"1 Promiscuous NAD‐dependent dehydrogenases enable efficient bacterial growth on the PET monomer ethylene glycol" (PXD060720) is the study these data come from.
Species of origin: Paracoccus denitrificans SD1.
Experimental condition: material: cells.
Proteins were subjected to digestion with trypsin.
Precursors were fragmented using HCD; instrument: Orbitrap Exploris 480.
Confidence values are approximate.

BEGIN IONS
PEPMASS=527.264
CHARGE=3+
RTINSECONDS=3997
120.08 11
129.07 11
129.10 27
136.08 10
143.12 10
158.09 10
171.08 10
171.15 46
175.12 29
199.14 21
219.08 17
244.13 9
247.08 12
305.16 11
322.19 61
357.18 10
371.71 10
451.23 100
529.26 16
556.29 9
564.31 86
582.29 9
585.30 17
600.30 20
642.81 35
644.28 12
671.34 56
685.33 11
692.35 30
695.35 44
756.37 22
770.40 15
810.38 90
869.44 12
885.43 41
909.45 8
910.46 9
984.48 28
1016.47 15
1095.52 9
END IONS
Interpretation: AGLDKDAVDMIEFR, probability 99%
Calculated monoisotopic mass: 1578.7712 Da; Share of listed intensity explained: 67%; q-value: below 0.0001; Protein's organism: Paracoccus denitrificans; Observed mass: 1578.770 Da; Stretches of unproven order: A1-G2, L3-D4
Marked peaks: 120.08 is imm(F); 129.07 is b2; 158.09 is y1-NH3; 175.12 is y1; 219.08 is int DM-CO; 244.13 is int DK; 247.08 is int DM; 305.16 is y2-NH3; 322.19 is y2; 357.18 is b4; 451.23 is y3; 564.31 is y4; 582.29 is b6-H2O; 600.30 is b6; 671.34 is b7; 695.35 is y5; 770.40 is b8; 810.38 is y6; 885.43 is b9; 909.45 is y7; 1016.47 is b10; 1095.52 is y9